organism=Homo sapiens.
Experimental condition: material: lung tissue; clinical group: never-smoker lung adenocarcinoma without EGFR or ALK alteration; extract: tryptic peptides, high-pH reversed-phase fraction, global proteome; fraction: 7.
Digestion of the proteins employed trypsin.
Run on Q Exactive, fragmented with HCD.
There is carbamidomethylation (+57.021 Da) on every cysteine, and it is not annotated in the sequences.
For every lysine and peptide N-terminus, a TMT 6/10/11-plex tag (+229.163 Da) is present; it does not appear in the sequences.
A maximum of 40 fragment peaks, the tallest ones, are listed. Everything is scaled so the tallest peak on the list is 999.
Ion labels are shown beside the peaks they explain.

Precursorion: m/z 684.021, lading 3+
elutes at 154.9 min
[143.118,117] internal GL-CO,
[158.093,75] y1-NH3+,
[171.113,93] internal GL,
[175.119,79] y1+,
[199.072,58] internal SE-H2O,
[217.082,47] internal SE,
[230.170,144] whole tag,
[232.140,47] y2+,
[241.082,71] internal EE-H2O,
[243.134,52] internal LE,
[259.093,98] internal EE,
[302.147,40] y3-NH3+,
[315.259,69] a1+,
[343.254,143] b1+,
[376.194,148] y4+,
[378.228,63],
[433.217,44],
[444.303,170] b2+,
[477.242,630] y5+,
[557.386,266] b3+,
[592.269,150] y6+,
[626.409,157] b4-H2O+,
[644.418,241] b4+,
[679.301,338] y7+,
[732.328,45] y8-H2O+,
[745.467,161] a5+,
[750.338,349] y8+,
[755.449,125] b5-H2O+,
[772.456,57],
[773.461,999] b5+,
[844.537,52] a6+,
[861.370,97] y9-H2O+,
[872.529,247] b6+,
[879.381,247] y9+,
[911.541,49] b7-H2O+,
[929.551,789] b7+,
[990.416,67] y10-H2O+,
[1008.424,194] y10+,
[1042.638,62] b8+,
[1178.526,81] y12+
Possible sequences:
- LTLSEVGLEEASDTGSGR, 99%
Mods: only the fixed ones | Matched intensity: 98% | Bonds covered: 16 of 17 | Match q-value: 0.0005 | Organism: Homo sapiens | Precursor neutral mass: 2049.041 Da | Order not shown by the fragments: G15-S16